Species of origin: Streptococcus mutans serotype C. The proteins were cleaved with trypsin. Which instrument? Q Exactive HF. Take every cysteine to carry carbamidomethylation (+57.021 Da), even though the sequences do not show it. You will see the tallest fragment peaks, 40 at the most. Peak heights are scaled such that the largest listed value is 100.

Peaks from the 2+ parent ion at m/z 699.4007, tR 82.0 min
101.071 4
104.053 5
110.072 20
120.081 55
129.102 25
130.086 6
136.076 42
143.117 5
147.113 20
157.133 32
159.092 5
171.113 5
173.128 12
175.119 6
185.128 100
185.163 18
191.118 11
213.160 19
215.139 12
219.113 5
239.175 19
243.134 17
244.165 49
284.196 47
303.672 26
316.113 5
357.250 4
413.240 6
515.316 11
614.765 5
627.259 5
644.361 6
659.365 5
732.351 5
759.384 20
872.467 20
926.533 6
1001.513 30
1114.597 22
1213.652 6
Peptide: IAVLEIDEASLPK - confident
Chemical formula: C63H108N14O21; Matched intensity: 67%; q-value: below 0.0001; Protein: Lipid II isoglutaminyl synthase (glutamine-hydrolyzing) subunit MurT (murT, A0AAX1K405); Location: 106-118; Protein's organism: Streptococcus mutans
Fragment ions: 129.102 (y1-18); 130.086 (y1-17); 143.117 (internal-AV-28); 147.113 (y1); 157.133 (a2); 171.113 (internal-AV); 185.128 (b2); 185.163 (internal-VL-28); 213.160 (internal-VL); 215.139 (internal-LE-28); 243.134 (internal-LE); 244.165 (y2); 284.196 (b3); 316.113 (internal-DEA); 357.250 (y3); 413.240 (internal-AVLE); 515.316 (y5); 644.361 (y6); 759.384 (y7); 872.467 (y8); 1001.513 (y9); 1114.597 (y10); 1213.652 (y11)